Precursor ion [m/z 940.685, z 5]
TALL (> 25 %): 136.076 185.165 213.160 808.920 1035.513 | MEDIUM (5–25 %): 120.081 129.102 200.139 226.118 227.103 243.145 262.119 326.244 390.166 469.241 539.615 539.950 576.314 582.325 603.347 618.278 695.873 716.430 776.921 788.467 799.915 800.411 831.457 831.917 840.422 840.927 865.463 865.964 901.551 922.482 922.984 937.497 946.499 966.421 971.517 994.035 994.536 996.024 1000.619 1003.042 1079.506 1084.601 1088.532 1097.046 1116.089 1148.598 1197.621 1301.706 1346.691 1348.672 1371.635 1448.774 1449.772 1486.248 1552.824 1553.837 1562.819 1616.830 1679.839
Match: VILPLDHIVADDFNKNSIPEYIDSFNIPENKIGM(ox)DIGANTLK, probability 99%
Formula: C211H332N52O67S
Theoretical neutral mass: 4698.3891 Da
Share of listed intensity explained: 88%
Order taken from the database: V1-I2, P4-H7, A10-D12, K15-S17, P19-E20, D23-S24, P28-E29, N30-K31, G33-M34, G37-K42
Ion assignments: 808.920 (y15²⁺), 213.160 (b2), 1035.513 (y10), 136.076 (Y immonium), 185.165 (a2), 120.081 (F immonium), 227.103 (internal PE), 618.278 (internal PEYID), 1616.830 (y15), 776.921 (y15-CH4SO²⁺), 971.517 (y10-CH4SO), 1003.042 (b18²⁺), 922.984 (y17²⁺ 13C), 390.166 (internal PEY), 994.536 (b18-NH3²⁺), 603.347 (y6), 1000.619 (b9), 469.241 (internal PENK), 1148.598 (y11), 946.499 (b17²⁺), 1097.046 (y20²⁺), 129.102 (y1-H2O), 865.964 (y16²⁺ 13C), 1116.089 (b20²⁺), 994.035 (b18-H2O²⁺), 716.430 (y7), 582.325 (internal PENKI), 800.411 (y15-NH3²⁺), 262.119 (internal FN), 901.551 (b8), 922.482 (y17²⁺), 1197.621 (b21²⁺), 788.467 (b7), 1346.691 (b24-NH3²⁺), 865.463 (y16²⁺), 1301.706 (b12), 1553.837 (y15-CH4SO 13C), 831.457 (y8), 695.873 (y13²⁺), 996.024 (y18²⁺), 1552.824 (y15-CH4SO), 1562.819 (b14), 1449.772 (b13 13C), 326.244 (b3), 539.950 (y15³⁺ 13C), 937.497 (b17-H2O²⁺), 1088.532 (y20-NH3²⁺), 576.314 (internal PLDHI), 1084.601 (y11-CH4SO), 1448.774 (b13), 539.615 (y15³⁺), 243.145 (internal NK), 799.915 (y15-H2O²⁺)

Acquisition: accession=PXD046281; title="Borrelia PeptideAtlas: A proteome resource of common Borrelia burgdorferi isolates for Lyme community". Derived from Borreliella burgdorferi.